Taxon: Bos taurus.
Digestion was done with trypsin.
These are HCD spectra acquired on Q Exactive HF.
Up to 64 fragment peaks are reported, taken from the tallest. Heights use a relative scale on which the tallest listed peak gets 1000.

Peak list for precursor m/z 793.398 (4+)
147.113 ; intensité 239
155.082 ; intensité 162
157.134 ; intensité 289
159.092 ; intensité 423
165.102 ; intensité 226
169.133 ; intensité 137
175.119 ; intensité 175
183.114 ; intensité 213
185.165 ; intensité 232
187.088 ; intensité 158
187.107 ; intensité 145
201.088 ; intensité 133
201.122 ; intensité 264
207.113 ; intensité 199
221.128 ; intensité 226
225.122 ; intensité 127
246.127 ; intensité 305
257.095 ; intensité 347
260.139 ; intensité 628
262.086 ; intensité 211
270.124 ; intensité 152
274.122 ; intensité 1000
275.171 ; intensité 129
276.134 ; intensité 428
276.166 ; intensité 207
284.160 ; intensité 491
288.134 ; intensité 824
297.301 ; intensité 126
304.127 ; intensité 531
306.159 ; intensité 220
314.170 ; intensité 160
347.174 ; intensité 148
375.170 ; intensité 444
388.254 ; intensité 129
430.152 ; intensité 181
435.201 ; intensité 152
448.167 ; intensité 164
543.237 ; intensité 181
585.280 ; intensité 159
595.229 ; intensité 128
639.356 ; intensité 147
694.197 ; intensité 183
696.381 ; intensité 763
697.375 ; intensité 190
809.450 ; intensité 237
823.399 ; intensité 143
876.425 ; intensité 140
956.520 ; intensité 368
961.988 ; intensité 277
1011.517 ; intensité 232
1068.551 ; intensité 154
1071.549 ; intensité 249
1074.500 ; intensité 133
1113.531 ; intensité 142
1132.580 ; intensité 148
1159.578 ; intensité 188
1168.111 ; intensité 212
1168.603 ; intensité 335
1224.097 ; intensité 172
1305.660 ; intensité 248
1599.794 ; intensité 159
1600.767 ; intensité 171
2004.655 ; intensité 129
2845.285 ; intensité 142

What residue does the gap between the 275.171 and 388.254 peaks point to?
They sit 113.083 apart, and that matches leucine or isoleucine (L/I) (residue mass 113.084).

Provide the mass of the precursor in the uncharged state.
3169.563 Da. Working: subtract the proton mass 1.00728 from the m/z, then multiply by 4.

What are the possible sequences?
IC[Carbamidomethyl]TWFQAELVSVHSQAELDFLGHNLQK [0.99]

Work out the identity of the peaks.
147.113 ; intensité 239 y1
155.082 ; intensité 162 n/a
157.134 ; intensité 289 n/a
159.092 ; intensité 423 immonium W
165.102 ; intensité 226 n/a
169.133 ; intensité 137 n/a
175.119 ; intensité 175 n/a
183.114 ; intensité 213 n/a
185.165 ; intensité 232 n/a
187.088 ; intensité 158 n/a
187.107 ; intensité 145 n/a
201.088 ; intensité 133 n/a
201.122 ; intensité 264 n/a
207.113 ; intensité 199 n/a
221.128 ; intensité 226 n/a
225.122 ; intensité 127 n/a
246.127 ; intensité 305 a2
257.095 ; intensité 347 n/a
260.139 ; intensité 628 n/a
262.086 ; intensité 211 n/a
270.124 ; intensité 152 n/a
274.122 ; intensité 1000 b2
275.171 ; intensité 129 y2
276.134 ; intensité 428 n/a
276.166 ; intensité 207 n/a
284.160 ; intensité 491 n/a
288.134 ; intensité 824 n/a
297.301 ; intensité 126 n/a
304.127 ; intensité 531 n/a
306.159 ; intensité 220 n/a
314.170 ; intensité 160 int AEL
347.174 ; intensité 148 a3
375.170 ; intensité 444 b3
388.254 ; intensité 129 y3
430.152 ; intensité 181 int C[Carbamidomethyl]TW-H2O
435.201 ; intensité 152 int TWF
448.167 ; intensité 164 int C[Carbamidomethyl]TW
543.237 ; intensité 181 b4-H2O
585.280 ; intensité 159 n/a
595.229 ; intensité 128 int C[Carbamidomethyl]TWF
639.356 ; intensité 147 y5
694.197 ; intensité 183 n/a
696.381 ; intensité 763 y6
697.375 ; intensité 190 n/a
809.450 ; intensité 237 y7
823.399 ; intensité 143 n/a
876.425 ; intensité 140 n/a
956.520 ; intensité 368 y8
961.988 ; intensité 277 y17²⁺
1011.517 ; intensité 232 y18²⁺
1068.551 ; intensité 154 n/a
1071.549 ; intensité 249 y9
1074.500 ; intensité 133 n/a
1113.531 ; intensité 142 n/a
1132.580 ; intensité 148 y20²⁺
1159.578 ; intensité 188 y21-NH3²⁺
1168.111 ; intensité 212 y21²⁺
1168.603 ; intensité 335 y21²⁺ iso1
1224.097 ; intensité 172 n/a
1305.660 ; intensité 248 y23²⁺
1599.794 ; intensité 159 y14
1600.767 ; intensité 171 n/a
2004.655 ; intensité 129 n/a
2845.285 ; intensité 142 n/a

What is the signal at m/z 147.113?
The ion y1 accounts for m/z 147.113: the last residue (K), charge 1+.

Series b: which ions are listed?
b2 and b3.

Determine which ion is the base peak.
m/z 274.122 corresponds to b2, i.e. the first 2 residues (IC), charge 1+.